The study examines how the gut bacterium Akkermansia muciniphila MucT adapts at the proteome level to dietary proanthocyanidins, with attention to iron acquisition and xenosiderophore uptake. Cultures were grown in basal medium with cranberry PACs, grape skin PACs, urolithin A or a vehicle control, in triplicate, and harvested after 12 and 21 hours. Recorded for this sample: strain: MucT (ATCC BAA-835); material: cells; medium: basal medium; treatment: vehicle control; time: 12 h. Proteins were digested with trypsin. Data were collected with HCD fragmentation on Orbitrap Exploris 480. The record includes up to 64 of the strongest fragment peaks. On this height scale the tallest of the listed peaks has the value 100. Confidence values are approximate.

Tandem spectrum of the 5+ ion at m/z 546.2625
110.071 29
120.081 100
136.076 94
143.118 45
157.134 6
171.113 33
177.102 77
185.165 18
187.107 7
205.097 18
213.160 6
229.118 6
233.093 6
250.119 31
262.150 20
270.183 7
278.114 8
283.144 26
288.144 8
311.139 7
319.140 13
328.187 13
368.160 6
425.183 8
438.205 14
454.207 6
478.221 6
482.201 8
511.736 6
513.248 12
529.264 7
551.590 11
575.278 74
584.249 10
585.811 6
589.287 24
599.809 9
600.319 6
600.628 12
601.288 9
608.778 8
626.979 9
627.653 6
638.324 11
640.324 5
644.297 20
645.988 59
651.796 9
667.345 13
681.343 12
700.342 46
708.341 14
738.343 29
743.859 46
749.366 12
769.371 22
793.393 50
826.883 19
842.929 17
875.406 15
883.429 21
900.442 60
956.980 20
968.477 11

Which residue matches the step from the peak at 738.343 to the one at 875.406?
Peak-to-peak difference 137.063; matches histidine (H), residue mass 137.059.

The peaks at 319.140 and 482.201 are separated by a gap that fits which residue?
Gap of 163.061 observed, consistent with residue mass 163.063 for tyrosine (Y).

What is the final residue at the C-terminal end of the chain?
Arginine (R).

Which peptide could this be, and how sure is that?
GFNYFYGILDHLAGHFHYPSESR
Est. probability: 99%

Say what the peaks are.
y2 at 262.150, y4 at 478.221, y5 at 575.278, y5(2+) at 288.144, y6 at 738.343, y7 at 875.406, y7(2+) at 438.205, y8(2+) at 511.736, y10(2+) at 608.778, y11(2+) at 644.297, y13(2+) at 769.371, y13(3+) at 513.248, y14(2+) at 826.883, y14(3+) at 551.590, y15(2+) at 883.429, y15(3+) at 589.287, y16(3+) at 626.979, y17(2+) at 968.477, y17(3+) at 645.988, y18(3+) at 700.342, y19(3+) at 749.366, b2 at 205.097, b3 at 319.140, b4 at 482.201, a2 at 177.102, a4 at 454.207, int. GI-CO at 143.118, int. GI at 171.113, int. LD at 229.118, int. NY-CO at 250.119, int. NY at 278.114, int. YF-CO at 283.144, int. YF at 311.139, int. FYG at 368.160, int. FNY at 425.183, immonium H at 110.071, immonium F at 120.081, immonium Y at 136.076

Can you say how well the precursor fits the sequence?
m/z (calc) = 546.2606; error = +3.5 ppm.

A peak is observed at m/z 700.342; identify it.
Assignment for m/z 700.342: y18(3+), i.e. the last 18 residues (YGILDHLAGHFHYPSESR), charge 3+.

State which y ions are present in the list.
y2, y4, y5, y6, y7, y8, y10, y11, y13, y14, y15, y16, y17, y18 and y19.

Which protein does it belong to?
Sulfatase (Amuc_0451, B2UNH7), residues 168 to 190.